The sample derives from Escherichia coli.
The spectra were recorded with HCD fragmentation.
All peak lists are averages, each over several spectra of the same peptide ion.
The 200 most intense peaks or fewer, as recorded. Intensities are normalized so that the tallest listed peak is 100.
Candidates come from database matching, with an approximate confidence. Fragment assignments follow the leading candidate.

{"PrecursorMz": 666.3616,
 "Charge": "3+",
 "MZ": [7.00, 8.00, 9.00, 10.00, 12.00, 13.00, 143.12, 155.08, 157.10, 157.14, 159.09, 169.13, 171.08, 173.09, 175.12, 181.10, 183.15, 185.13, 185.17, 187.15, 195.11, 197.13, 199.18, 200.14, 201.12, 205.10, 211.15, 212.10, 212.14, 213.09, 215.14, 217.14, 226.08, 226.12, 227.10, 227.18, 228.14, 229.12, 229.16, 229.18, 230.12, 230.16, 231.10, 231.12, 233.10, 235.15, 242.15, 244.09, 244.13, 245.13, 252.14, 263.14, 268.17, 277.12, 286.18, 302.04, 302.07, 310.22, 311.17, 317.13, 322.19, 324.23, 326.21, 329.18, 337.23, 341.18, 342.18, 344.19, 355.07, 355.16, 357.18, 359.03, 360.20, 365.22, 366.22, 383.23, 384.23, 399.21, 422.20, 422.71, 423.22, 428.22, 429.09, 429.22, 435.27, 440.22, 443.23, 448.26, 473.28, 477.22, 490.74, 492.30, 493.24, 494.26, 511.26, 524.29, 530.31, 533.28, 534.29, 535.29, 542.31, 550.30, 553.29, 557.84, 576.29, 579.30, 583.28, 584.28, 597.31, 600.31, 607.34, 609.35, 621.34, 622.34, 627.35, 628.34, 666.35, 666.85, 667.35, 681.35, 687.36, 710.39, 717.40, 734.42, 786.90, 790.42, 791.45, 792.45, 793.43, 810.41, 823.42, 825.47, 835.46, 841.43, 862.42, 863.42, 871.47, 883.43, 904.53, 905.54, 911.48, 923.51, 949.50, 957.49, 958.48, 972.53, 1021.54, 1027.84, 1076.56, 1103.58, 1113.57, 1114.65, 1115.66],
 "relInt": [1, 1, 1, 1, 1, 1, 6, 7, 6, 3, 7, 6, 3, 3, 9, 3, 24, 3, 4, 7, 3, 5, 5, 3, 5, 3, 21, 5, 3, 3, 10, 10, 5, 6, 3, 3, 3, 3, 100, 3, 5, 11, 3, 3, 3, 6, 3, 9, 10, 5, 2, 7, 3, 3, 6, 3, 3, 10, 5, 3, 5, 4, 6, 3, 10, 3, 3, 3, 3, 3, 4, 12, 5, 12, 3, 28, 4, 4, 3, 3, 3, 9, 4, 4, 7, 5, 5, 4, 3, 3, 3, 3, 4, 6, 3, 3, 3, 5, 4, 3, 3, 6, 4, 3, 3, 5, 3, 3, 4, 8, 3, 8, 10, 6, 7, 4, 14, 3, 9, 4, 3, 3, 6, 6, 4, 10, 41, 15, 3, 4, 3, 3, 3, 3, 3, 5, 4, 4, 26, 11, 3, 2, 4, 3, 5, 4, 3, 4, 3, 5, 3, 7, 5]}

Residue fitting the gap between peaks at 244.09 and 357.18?
The gap comes to 113.09. The residue that fits is leucine or isoleucine (L/I), residue mass 113.08.

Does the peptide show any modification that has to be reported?
No.

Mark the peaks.
y1: 175.12
b2-H2O: 226.08
internal-TAA-H2O: 226.12
internal-GLA: 242.15
b2: 244.09
internal-TAA: 244.13
internal-ITA-H2O: 268.17
internal-ITA: 286.18
y5^2: 311.17
y2: 322.19
internal-PIL: 324.23
a3: 329.18
internal-TAAP: 341.18
internal-APAD: 355.16
b3: 357.18
y3: 435.27
b4-H2O: 440.22
internal-PADPI: 494.26
b5-H2O: 511.26
y4-NH3: 533.28
y4: 550.30
y10^2: 557.84
b6-NH3: 583.28
b6: 600.31
y5: 621.34
y5 iso1: 622.34
y6-NH3: 717.40
y6: 734.42
y7: 791.45
y7 iso1: 792.45
b9: 883.43
y8: 904.53
y8 iso1: 905.54
y10: 1114.65
y10 iso1: 1115.66

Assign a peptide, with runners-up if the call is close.
ENITAAPADPILGLADLFR, 0.99

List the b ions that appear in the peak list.
b2, b3, b6 and b9.

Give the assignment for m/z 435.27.
The ion at m/z 435.27 is y3, corresponding to the last 3 residues (LFR), charge 1+.

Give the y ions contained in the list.
y1, y2, y3, y4, y5, y6, y7, y8 and y10.